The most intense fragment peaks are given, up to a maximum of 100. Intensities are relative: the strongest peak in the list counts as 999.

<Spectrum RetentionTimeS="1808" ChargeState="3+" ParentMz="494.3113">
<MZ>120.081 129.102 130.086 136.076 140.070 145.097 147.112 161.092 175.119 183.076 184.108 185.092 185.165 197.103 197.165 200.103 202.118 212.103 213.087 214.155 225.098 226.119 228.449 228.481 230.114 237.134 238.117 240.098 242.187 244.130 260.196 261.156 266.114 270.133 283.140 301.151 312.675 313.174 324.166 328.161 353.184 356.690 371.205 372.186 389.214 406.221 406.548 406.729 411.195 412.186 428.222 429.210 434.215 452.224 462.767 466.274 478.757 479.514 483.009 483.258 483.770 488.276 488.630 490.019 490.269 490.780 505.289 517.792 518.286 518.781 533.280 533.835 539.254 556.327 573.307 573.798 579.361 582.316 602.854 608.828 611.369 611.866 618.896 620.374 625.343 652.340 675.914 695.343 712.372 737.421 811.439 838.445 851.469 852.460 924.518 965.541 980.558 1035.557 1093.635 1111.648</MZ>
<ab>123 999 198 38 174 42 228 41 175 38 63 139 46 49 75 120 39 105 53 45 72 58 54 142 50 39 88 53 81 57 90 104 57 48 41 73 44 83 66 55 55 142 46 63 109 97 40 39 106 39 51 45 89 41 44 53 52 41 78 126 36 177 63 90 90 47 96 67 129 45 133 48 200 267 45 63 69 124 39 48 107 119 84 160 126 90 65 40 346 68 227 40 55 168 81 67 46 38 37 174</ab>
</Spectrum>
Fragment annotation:
ion	m/z
y(1)	147.112
y(2)	260.196
y(9)	1111.648
y(9)²⁺	556.327
y(10)²⁺	620.374
b(2)	242.187
b(10)²⁺	611.369
y(1)-H2O	129.102
y(1)-NH3	130.086
y(9)-H2O	1093.635
y(10)-NH3²⁺	611.866
b(10)-NH3²⁺	602.854
Assignment: KLKPEQIRVEIK
Confidence: high
Not ruled out: none close
Theoretical neutral mass: 1479.9137 Da
Explained intensity: 26%
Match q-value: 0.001
Source protein: Protein Wiz (WIZ, O95785)
Position in protein: 1175-1186
Protein's organism: Homo sapiens
Neutral mass: 1479.912 Da
Residues whose order the peaks leave open: K1-L2, P4-E10
Further peaks fit a co-eluting peptide: QTAQQIVSHVQNK/3 at m/z 494.27, with b(2) 230.114, y(2) 261.156, b(3) 301.151, y(3) 389.214, b(4) 429.210, y(5) 625.343, y(6) 712.372, y(7) 811.439

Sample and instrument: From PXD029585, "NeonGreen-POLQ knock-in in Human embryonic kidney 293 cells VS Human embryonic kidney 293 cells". The sample was prepared from Homo sapiens. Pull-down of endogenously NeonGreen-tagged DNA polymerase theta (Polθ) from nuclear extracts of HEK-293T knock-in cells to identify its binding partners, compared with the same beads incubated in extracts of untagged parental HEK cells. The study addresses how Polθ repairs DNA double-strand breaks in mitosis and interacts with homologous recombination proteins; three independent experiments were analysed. Conditions of this sample: strain: HEK-293T; material: nuclear extract; extract: mNeonGreen-Trap immunoprecipitation. The enzyme used for digestion was trypsin. Mass spectrometer: Orbitrap Exploris 480. Fragmentation method: HCD.